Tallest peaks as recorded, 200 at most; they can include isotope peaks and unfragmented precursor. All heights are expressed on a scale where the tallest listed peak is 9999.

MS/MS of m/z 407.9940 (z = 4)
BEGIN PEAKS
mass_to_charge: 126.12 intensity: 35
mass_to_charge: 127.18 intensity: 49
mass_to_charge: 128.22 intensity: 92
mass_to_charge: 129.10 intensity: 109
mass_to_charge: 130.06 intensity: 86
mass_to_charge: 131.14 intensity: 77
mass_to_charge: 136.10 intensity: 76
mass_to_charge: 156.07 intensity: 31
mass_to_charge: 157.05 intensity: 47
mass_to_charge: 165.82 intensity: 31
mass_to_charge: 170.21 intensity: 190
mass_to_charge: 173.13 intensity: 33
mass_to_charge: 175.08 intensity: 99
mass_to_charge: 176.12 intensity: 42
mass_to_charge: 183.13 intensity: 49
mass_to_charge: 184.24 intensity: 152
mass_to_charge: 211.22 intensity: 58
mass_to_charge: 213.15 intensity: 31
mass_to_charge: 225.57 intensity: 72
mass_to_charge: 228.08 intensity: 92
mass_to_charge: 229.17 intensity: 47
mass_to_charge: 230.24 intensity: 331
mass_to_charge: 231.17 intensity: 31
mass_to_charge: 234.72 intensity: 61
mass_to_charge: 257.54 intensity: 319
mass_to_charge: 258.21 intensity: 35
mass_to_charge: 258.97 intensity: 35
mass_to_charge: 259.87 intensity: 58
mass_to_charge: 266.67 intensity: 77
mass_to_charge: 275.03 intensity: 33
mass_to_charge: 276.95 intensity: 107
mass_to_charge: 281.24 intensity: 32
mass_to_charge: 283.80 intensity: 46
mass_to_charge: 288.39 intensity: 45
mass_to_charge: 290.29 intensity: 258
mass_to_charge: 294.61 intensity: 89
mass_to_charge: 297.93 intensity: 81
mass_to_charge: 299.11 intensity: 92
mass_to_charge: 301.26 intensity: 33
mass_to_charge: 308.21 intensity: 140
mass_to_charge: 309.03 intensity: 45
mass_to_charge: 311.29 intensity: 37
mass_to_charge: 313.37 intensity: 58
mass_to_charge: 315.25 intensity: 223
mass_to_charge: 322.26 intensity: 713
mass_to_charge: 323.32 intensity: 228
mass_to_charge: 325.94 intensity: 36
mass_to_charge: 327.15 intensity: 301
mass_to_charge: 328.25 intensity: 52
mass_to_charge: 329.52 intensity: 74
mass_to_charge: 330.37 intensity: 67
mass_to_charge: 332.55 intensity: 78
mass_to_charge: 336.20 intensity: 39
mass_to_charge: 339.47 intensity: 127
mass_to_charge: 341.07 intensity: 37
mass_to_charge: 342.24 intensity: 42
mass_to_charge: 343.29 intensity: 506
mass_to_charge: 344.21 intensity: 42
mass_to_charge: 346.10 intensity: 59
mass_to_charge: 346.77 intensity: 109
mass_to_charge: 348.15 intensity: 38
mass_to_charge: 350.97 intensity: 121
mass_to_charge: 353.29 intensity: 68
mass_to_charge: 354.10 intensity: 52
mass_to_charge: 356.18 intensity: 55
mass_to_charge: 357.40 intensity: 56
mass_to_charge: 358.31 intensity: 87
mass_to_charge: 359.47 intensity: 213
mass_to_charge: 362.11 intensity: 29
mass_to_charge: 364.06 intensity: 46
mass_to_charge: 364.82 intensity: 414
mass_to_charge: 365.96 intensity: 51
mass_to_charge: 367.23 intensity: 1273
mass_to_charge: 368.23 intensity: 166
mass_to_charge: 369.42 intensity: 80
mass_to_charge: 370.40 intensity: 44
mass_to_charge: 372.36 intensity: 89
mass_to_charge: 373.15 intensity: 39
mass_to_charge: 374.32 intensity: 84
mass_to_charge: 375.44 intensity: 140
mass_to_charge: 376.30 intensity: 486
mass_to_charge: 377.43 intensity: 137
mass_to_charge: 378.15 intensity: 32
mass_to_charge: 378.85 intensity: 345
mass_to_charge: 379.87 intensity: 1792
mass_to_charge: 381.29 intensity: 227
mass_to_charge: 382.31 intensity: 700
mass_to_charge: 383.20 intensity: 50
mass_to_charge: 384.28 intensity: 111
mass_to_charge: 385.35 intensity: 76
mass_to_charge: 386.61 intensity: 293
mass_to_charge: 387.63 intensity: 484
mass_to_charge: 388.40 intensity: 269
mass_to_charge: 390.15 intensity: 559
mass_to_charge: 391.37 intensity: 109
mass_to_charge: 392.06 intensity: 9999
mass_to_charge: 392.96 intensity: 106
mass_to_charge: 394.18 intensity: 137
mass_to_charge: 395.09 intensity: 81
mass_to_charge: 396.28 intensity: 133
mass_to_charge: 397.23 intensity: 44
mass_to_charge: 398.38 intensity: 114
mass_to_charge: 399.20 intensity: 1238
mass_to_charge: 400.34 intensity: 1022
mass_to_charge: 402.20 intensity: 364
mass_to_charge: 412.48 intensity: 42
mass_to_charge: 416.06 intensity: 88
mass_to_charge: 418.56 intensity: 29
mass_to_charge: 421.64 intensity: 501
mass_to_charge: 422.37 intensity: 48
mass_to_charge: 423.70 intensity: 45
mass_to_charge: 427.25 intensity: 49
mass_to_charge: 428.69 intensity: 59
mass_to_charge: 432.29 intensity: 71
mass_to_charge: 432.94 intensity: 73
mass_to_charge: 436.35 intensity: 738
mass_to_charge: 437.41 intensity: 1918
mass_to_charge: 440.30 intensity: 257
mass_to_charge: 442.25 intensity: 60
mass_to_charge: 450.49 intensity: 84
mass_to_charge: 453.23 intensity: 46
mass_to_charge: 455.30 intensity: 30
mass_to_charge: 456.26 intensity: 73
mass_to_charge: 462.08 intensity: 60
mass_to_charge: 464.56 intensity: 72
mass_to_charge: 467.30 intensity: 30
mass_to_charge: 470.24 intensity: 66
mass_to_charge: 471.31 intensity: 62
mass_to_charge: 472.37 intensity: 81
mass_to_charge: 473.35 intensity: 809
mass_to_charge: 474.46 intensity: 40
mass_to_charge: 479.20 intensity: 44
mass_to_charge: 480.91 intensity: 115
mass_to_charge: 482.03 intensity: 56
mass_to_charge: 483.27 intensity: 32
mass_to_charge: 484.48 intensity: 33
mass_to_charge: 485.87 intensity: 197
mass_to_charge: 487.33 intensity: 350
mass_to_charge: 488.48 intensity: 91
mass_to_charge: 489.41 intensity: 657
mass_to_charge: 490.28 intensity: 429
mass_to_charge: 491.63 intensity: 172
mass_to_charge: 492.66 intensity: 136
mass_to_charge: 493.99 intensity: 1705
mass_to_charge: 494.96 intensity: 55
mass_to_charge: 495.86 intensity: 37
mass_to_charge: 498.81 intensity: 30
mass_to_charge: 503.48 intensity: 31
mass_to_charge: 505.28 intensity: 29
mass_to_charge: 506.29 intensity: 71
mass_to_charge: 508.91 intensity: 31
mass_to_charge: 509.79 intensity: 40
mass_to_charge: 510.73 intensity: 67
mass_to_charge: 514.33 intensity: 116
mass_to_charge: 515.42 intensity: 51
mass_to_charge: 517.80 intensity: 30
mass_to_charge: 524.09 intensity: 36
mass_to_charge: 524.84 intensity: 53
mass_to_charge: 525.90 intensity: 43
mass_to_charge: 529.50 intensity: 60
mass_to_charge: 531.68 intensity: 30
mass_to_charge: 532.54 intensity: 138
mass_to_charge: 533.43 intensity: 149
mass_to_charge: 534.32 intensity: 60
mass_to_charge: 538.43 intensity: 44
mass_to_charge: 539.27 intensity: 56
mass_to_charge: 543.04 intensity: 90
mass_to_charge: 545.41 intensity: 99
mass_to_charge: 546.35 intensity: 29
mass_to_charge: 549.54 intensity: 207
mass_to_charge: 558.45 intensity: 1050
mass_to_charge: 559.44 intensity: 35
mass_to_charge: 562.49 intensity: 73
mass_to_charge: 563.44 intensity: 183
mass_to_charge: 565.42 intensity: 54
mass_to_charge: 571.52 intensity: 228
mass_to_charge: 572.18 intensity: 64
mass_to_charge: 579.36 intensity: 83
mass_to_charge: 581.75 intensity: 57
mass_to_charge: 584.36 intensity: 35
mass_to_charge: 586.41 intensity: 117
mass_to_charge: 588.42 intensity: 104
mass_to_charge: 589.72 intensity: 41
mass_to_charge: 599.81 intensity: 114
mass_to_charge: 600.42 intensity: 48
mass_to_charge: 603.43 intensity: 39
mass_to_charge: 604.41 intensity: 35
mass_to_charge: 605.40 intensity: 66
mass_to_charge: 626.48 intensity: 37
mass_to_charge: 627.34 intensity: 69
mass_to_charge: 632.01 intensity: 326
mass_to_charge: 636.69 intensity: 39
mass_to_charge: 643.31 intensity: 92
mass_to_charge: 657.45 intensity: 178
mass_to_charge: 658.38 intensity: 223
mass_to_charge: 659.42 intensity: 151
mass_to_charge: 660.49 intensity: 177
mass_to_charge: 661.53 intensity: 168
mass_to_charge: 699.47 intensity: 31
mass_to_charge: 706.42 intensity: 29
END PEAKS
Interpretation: (tmt)-HM(ox)EIDIIK(tmt)R
P(correct): 99%
Not ruled out: none close
Calculated monoisotopic mass: 1627.9485 Da; Share of listed intensity explained: 21%; Backbone bonds with an ion: 5 of 8; Order taken from the database: I6-R9
Interpreted peaks: 367.23 b1, 368.23 b1 isotope, 378.85 b4^2, 379.87 y4^2, 436.35 b5^2, 437.41 y5^2, 493.99 y6^2, 558.45 y7^2, 632.01 y8^2

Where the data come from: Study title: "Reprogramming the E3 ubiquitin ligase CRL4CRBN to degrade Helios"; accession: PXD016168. Sample species: Homo sapiens. Cleavage enzyme: trypsin. Instrument: Orbitrap Fusion Lumos (fragmentation by CID). MS2 resolution: low (0.5 m/z tolerance).